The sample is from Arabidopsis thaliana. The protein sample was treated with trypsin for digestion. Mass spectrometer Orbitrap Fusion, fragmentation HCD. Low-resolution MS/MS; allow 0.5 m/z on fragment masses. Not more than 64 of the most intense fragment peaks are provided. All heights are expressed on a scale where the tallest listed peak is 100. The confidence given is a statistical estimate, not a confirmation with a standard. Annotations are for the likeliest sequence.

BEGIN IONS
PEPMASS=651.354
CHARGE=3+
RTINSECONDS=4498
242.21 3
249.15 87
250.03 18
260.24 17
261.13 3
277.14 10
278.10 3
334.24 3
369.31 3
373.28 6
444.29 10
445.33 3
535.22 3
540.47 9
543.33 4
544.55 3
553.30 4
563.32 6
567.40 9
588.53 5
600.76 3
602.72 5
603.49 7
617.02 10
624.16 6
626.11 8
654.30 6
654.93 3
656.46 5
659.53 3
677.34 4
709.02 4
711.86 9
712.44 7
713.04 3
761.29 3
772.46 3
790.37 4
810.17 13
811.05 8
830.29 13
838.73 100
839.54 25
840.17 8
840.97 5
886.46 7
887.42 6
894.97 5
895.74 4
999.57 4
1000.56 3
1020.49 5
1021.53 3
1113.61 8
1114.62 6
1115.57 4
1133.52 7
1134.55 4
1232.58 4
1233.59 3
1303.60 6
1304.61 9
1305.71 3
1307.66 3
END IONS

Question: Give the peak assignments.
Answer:
mz,ion
260.24,y2 +LK
373.28,y3 +I
444.29,y4 +A
543.33,y5 +V
656.46,y6 +L
999.57,y9 +IDD
1113.61,y10 +N
1307.66,y12 +GH
654.30,y12 2+
711.86,y13 2+ +D
810.17,y15 2+ +PV
540.47,y15 3+
838.73,y16 2+ +G
277.14,b2 +YI
334.24,b3 +G
790.37,b15 2+
242.21,y2-H2O
617.02,y11-H2O 2+
249.15,a2
445.33,y4 13C
1000.56,y9 13C
1114.62,y10 13C

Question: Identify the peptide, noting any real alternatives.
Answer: YIGPVDGHNIDDLVAILK
Probability correct: 99%

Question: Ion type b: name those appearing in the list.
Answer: b2, b3 and b15.

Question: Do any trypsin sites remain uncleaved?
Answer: None present.